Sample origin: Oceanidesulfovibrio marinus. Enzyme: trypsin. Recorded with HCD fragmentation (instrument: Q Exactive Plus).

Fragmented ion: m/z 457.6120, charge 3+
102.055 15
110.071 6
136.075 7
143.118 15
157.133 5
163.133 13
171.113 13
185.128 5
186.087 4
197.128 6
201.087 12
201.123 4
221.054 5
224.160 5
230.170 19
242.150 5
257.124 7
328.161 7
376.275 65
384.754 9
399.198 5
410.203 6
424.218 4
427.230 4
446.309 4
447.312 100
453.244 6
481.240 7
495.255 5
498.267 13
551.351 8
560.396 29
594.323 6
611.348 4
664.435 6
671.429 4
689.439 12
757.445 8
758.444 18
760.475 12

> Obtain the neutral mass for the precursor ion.
With 1.00728 as the proton mass, (m/z − 1.00728) × 3 = 1369.814 Da.

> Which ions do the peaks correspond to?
{"376.275": "y1 +K[+229.1629]", "447.312": "y2 +A", "224.160": "y2²⁺", "560.396": "y3 +L", "689.439": "y4 +E", "760.475": "y5 +A", "171.113": "b2 +VA", "242.150": "b3 +A", "427.230": "b5 +AN", "498.267": "b6 +A", "611.348": "b7 +L", "671.429": "y4-H2O", "410.203": "b5-NH3", "481.240": "b6-NH3", "594.323": "b7-NH3", "143.118": "a2", "157.133": "int(AL-CO)", "185.128": "int(AL)", "186.087": "int(AN)", "201.087": "int(AE)", "257.124": "int(AAN)", "328.161": "int(AAAN)", "102.055": "Imm-E", "230.170": "intact tag"}

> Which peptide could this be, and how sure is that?
VAAANALAELAK[+229.1629]
Confidence: 99%